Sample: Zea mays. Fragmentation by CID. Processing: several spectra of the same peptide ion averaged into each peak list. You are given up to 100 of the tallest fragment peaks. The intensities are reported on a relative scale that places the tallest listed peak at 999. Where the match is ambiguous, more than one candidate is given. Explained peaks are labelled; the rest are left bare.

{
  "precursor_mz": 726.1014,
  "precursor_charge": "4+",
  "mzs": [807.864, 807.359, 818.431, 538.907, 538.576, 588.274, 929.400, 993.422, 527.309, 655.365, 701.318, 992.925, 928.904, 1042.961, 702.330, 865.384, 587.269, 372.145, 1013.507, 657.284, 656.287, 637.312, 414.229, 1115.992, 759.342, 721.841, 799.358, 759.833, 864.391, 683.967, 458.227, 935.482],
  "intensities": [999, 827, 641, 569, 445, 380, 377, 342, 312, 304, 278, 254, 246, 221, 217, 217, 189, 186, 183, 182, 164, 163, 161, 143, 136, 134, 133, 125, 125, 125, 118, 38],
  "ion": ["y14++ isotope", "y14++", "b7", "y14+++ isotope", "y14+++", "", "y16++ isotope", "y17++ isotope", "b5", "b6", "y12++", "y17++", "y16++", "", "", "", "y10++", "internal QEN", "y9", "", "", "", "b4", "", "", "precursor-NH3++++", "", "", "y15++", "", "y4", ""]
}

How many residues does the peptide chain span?
The peptide is 25 residues long.

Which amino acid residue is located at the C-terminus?
Arginine, i.e. R.

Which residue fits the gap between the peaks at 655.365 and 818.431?
Gap 163.066: tyrosine (Y), residue mass 163.063.

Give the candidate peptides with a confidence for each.
1) TLQALQYVQENPDEVC[Carbamidomethyl]PAGW[Oxidation]KPGER - 0.99

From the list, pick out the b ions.
b4, b5, b6 and b7.

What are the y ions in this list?
y4, y9, y10, y12, y14, y15, y16 and y17.

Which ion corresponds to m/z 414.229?
The ion observed at m/z 414.229 is b4. It represents the first 4 residues (TLQA), charge 1+.